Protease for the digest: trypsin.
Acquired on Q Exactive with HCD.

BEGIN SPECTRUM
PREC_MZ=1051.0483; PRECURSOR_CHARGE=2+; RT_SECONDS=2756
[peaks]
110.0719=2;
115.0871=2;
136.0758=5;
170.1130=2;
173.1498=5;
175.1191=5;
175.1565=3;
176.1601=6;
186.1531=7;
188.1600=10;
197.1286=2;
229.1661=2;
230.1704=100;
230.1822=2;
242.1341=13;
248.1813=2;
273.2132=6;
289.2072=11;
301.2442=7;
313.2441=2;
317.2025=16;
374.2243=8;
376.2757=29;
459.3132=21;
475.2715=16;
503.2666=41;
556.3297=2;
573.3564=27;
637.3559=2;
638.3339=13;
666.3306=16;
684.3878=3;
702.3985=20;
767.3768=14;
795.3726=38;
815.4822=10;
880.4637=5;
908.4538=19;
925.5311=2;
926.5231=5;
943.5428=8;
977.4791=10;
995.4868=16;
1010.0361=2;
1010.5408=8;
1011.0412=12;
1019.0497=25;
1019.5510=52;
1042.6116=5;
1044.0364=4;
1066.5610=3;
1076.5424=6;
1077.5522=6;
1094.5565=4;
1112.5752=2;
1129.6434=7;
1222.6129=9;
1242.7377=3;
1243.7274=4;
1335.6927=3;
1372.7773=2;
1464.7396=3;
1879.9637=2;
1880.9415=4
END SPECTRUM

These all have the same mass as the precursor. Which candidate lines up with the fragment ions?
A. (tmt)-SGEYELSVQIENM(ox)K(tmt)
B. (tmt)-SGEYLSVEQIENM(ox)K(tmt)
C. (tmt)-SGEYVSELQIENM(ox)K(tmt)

Option A. The matched b and y ions number 13 for A, 10 for B and 10 for C.

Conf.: very high
Matched peaks:
* 230.1704 = cleaved tag
* 1019.5510 = precursor-CH4SO++ 13C
* 503.2666 = b3
* 795.3726 = b5
* 376.2757 = y1
* 573.3564 = y3-CH4SO
* 1019.0497 = precursor-CH4SO++
* 459.3132 = y2-CH4SO
* 702.3985 = y4-CH4SO
* 908.4538 = b6
* 475.2715 = a3
* 317.2025 = b1
* 666.3306 = b4
* 995.4868 = b7
* 767.3768 = a5
* 638.3339 = a4
* 289.2072 = a1
* 977.4791 = b7-H2O
* 815.4822 = y5-CH4SO
* 1222.6129 = b9
* 374.2243 = b2
* 943.5428 = y6-CH4SO
* 1129.6434 = y8-CH4SO
* 1077.5522 = b8-H2O 13C
* 1076.5424 = b8-H2O
* 1042.6116 = y7-CH4SO
* 880.4637 = a6
* 136.0758 = imm Y
* 1094.5565 = b8
* 1066.5610 = a8
* 1464.7396 = b11
* 1335.6927 = b10
* 637.3559 = y3